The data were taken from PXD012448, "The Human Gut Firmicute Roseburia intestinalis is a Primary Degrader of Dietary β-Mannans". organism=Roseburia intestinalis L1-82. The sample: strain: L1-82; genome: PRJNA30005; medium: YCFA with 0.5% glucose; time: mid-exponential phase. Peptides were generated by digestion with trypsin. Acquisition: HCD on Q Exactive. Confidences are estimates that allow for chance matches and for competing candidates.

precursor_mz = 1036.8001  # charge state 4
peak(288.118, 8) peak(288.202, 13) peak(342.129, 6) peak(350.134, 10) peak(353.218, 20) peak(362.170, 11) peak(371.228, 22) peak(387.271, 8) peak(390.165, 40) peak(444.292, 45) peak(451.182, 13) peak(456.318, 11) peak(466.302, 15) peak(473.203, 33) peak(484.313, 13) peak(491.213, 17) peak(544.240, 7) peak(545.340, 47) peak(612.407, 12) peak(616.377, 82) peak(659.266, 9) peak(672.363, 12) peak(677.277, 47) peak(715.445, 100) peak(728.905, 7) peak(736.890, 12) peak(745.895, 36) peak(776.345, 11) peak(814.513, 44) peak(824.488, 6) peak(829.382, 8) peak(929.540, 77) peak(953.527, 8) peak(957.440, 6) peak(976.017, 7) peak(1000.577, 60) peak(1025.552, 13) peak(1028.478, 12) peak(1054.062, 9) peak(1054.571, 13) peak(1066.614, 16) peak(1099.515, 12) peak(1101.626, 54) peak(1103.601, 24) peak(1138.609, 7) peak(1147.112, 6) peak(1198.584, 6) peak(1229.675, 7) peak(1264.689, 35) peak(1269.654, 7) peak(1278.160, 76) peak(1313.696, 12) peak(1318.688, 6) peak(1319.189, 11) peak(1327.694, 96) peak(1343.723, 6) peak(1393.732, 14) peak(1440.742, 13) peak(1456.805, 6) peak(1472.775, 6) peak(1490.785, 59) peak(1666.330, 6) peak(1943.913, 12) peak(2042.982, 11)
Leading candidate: LIGSIKPDEIYNLAAQSHVGVSFDVPEYTADVVATGVLR
Probability correct: 0.99
Close rivals: none
Mods: none
Error: +4.5 ppm
Share of listed intensity explained: 90%
Cleavages seen: 28 of 38
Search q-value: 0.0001
Peaks accounted for:
m/z 288.202: y_2
m/z 387.271: y_3
m/z 444.292: y_4
m/z 545.340: y_5
m/z 616.377: y_6
m/z 715.445: y_7
m/z 814.513: y_8
m/z 929.540: y_9
m/z 1000.577: y_10
m/z 1101.626: y_11
m/z 1264.689: y_12
m/z 1393.732: y_13
m/z 1490.785: y_14
m/z 745.895: y_14(2+)
m/z 371.228: b_4
m/z 484.313: b_5
m/z 612.407: b_6
m/z 824.488: b_8
m/z 953.527: b_9
m/z 1066.614: b_10
m/z 1229.675: b_11
m/z 1343.723: b_12
m/z 672.363: b_12(2+)
m/z 1456.805: b_13
m/z 728.905: b_13(2+)
m/z 976.017: b_18(2+)
m/z 1025.552: b_19(2+)
m/z 1054.062: b_20(2+)
m/z 1103.601: b_21(2+)
m/z 1147.112: b_22(2+)
m/z 1278.160: b_24(2+)
m/z 1327.694: b_25(2+)
m/z 1440.742: b_27(2+)
m/z 1472.775: y_14-H2O
m/z 736.890: y_14-H2O(2+)
m/z 353.218: b_4-H2O
m/z 466.302: b_5-H2O
m/z 1138.609: b_22-NH3(2+)
m/z 1269.654: b_24-NH3(2+)
m/z 1318.688: b_25-H2O(2+)
m/z 1319.189: b_25-NH3(2+)
m/z 456.318: a_5
m/z 288.118: int(TAD)
m/z 342.129: int(PDE)
m/z 350.134: int(SFD)
m/z 362.170: int(FDV)
m/z 390.165: int(PEY)
m/z 451.182: int(YTAD)
m/z 491.213: int(PEYT)
m/z 677.277: int(PEYTAD)
m/z 1054.571: b_20(2+) M+1